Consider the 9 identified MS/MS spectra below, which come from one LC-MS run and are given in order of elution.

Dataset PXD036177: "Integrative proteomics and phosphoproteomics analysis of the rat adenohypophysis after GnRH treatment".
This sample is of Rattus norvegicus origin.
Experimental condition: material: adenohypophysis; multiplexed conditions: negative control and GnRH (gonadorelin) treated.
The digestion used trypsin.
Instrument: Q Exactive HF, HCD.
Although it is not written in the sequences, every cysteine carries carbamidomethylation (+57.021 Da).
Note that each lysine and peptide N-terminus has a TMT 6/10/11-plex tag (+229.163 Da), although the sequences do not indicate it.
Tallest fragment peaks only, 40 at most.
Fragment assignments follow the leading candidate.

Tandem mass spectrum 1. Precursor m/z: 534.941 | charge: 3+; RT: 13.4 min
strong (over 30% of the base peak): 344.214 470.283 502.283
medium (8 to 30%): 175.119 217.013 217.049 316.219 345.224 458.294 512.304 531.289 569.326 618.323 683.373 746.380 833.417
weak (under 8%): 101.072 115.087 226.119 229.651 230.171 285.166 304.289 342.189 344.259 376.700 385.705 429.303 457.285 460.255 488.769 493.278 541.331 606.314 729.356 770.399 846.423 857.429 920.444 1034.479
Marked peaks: 101.07: immonium Q; 175.12: y1; 226.12: internal-PQ; 230.17: tag ion; 316.22: a1; 344.21: b1; 345.22: y3; 460.26: y4; 531.29: y5; 541.33: a3; 569.33: b3; 618.32: y6; 683.37: b4; 729.36: y7-NH3; 746.38: y7; 770.40: b5; 833.42: y8; 857.43: b6; 920.44: y9; 1034.48: y10
Assignment: NPQNSSQSADGLR
Reliability: firm, 99%
Could also be: nothing close
Molecular formula: C61[13C]4H108N21[15N]O25 | Monoisotopic mass: 1601.7961 Da | Matched intensity: 45% | Measured neutral mass: 1601.801 Da

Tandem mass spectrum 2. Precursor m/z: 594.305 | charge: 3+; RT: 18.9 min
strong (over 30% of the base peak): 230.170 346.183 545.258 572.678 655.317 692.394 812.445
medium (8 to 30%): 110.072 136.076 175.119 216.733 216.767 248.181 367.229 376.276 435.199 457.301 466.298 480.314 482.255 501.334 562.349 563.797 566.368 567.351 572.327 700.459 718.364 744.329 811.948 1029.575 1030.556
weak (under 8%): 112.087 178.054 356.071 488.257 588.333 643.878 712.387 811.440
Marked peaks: 110.07: immonium H; 112.09: immonium R-NH3; 136.08: immonium Y; 175.12: y1; 230.17: tag ion; 346.18: y4; 367.23: b1; 435.20: internal-DYR; 480.31: b2; 545.26: y10 2+; 563.80: b7 2+; 655.32: y7; 692.39: b4; 718.36: b10 2+; 744.33: internal-PDYRDP
Assignment: HLPDYRDPPDGGGR
Reliability: good, 90%
Could also be: nothing close
Molecular formula: C74[13C]4H118N23[15N]O24 | Monoisotopic mass: 1779.8855 Da | Matched intensity: 57% | Measured neutral mass: 1779.893 Da

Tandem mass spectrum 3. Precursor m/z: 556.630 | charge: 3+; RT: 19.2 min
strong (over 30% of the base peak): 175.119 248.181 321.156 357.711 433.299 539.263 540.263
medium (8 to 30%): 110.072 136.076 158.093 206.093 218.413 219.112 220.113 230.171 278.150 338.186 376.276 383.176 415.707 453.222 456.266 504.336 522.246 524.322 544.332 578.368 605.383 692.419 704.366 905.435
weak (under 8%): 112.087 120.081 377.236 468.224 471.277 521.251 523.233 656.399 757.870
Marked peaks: 230.17: tag ion; 376.28: y1; 433.30: y2; 504.34: y3; 544.33: b4; 605.38: y4; 692.42: y5; 704.37: b5; 905.44: b8
Assignment: GGSLCSGGASTAGK
Reliability: good, 90%
Could also be: nothing close
Molecular formula: C62[13C]8H120N18[15N]2O24S | Monoisotopic mass: 1666.8714 Da | Matched intensity: 17% | Measured neutral mass: 1666.868 Da

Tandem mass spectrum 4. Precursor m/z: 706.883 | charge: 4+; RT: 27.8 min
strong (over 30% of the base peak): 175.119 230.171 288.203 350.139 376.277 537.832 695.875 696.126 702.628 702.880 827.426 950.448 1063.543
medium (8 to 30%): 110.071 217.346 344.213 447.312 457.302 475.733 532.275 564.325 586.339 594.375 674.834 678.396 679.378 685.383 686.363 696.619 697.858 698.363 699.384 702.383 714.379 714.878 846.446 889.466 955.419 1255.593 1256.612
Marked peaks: 110.07: immonium H; 175.12: y1; 230.17: tag ion; 288.20: y2; 564.33: y7 2+; 586.34: b8 2+; 699.38: b10 2+; 702.38: prec-H2O 4+; 702.63: prec-NH3 4+; 702.88: prec-NH3 4+ isotope; 714.38: y10 2+; 714.88: y10 2+ isotope; 827.43: y12 2+; 846.45: b18 3+
Assignment: ERPPTFLTPEGNESHKEELR
Reliability: good, 90%
Could also be: nothing close
Molecular formula: C118[13C]8H200N32[15N]2O39 | Monoisotopic mass: 2823.4921 Da | Matched intensity: 39% | Measured neutral mass: 2823.503 Da

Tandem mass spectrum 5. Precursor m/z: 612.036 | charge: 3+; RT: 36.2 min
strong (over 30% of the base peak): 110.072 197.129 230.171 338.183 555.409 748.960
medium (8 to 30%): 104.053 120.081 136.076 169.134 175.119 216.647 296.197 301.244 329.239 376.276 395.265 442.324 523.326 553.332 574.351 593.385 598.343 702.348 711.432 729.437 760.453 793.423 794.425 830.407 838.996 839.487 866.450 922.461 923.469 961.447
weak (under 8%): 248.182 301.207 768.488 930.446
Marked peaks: 136.08: immonium Y; 175.12: y1; 230.17: tag ion; 301.21: b1; 338.18: y2; 553.33: y7 2+; 593.39: b7 2+; 711.43: b5-H2O; 729.44: b5; 748.96: b10 2+
Assignment: ATVIDVKPVDYR
Reliability: good, 90%
Could also be: nothing close
Molecular formula: C78[13C]8H142N18[15N]2O23 | Monoisotopic mass: 1833.0766 Da | Matched intensity: 37% | Measured neutral mass: 1833.086 Da

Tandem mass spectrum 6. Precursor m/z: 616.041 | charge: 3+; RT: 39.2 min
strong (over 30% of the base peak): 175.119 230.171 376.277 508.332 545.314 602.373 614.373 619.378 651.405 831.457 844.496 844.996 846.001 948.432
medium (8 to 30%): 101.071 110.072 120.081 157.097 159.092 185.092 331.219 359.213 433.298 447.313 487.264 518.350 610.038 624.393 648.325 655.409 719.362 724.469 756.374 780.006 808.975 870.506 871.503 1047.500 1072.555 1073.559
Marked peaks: 159.09: immonium W; 230.17: tag ion; 331.22: b1; 376.28: y1; 433.30: y2; 508.33: b5 2+; 545.31: b3; 610.04: prec-H2O 3+; 614.37: b7 2+; 619.38: y3; 651.41: y7 2+; 831.46: y5
Assignment: TVDLKPDWGK
Reliability: firm, 99%
Could also be: nothing close
Molecular formula: C77[13C]12H143N16[15N]3O22 | Monoisotopic mass: 1845.0969 Da | Matched intensity: 42% | Measured neutral mass: 1845.101 Da

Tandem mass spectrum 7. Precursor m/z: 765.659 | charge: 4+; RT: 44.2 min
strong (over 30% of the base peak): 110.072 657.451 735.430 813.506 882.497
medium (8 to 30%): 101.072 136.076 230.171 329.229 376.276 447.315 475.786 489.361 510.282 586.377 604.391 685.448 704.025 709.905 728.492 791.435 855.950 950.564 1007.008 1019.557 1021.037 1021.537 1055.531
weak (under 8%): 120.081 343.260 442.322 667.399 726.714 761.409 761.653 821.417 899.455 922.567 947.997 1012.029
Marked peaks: 101.07: immonium Q; 110.07: immonium H; 120.08: immonium F; 136.08: immonium Y; 230.17: tag ion; 343.26: b1; 376.28: y1; 442.32: b2; 475.79: b7 2+; 489.36: y2; 510.28: y6 2+; 586.38: b4; 604.39: y3; 657.45: a5; 685.45: b5; 704.03: y17 3+; 709.91: b13 2+; 726.71: b19 3+; 735.43: y4; 761.41: prec-NH3 4+; 761.65: prec-NH3 4+ isotope; 791.44: b14 2+; 813.51: b6; 821.42: y11 2+; 855.95: b15 2+; 882.50: y5; 899.46: y13 2+; 922.57: a7; 948.00: b17-H2O 2+; 950.56: b7; 1007.01: y16 2+; 1012.03: b18-H2O 2+; 1019.56: y6; 1021.04: b18 2+; 1021.54: b18 2+ isotope; 1055.53: y17 2+
Assignment: LVSGVQHPGSAGVYETTQHFMDIK
Reliability: firm, 99%
Could also be: nothing close
Molecular formula: C131[13C]8H217N33[15N]2O40S | Monoisotopic mass: 3058.5952 Da | Matched intensity: 95% | Measured neutral mass: 3058.607 Da

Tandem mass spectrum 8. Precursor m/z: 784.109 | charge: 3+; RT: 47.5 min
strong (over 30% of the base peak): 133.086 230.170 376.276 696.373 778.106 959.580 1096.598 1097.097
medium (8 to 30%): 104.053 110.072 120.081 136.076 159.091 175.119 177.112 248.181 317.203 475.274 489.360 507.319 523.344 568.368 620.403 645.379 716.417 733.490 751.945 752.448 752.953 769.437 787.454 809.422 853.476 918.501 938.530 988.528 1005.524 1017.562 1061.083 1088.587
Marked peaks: 104.05: immonium M; 230.17: tag ion; 317.20: b1; 376.28: y1; 475.27: b3; 507.32: y2; 620.40: y3; 645.38: b5; 696.37: b12 2+; 716.42: b6; 733.49: y4; 769.44: b7-H2O; 778.11: prec-H2O 3+; 787.45: b7; 809.42: b14 2+; 853.48: y13 2+; 918.50: b8; 938.53: y15 2+; 959.58: y6; 1005.52: b9; 1017.56: y17 2+
Assignment: SGTGIAAMSVMRPELIMK
Reliability: firm, 99%
Could also be: nothing close
Molecular formula: C96[13C]8H182N24[15N]2O28S3 | Monoisotopic mass: 2349.2988 Da | Matched intensity: 59% | Measured neutral mass: 2349.305 Da

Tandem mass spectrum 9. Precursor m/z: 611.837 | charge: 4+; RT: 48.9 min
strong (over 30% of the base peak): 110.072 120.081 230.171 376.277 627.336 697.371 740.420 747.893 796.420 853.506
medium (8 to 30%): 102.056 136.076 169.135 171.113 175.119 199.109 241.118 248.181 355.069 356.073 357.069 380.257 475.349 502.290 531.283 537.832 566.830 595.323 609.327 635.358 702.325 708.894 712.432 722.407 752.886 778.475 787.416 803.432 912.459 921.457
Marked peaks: 102.06: immonium E; 120.08: immonium F; 136.08: immonium Y; 171.11: internal-PT-CO; 175.12: y1; 199.11: internal-PT; 230.17: tag ion; 380.26: y4 2+; 502.29: y6 2+; 531.28: y12 3+; 595.32: y8 2+; 609.33: b3-H2O; 627.34: b3; 697.37: y10 2+; 722.41: b4-H2O; 740.42: b4; 747.89: y11 2+; 787.42: y12-H2O 2+; 796.42: y12 2+; 853.51: b5
Assignment: YFSLIPTGFADEDINKR
Reliability: firm, 99%
Could also be: nothing close
Molecular formula: C107[13C]8H176N24[15N]2O32 | Monoisotopic mass: 2443.3153 Da | Matched intensity: 66% | Measured neutral mass: 2443.319 Da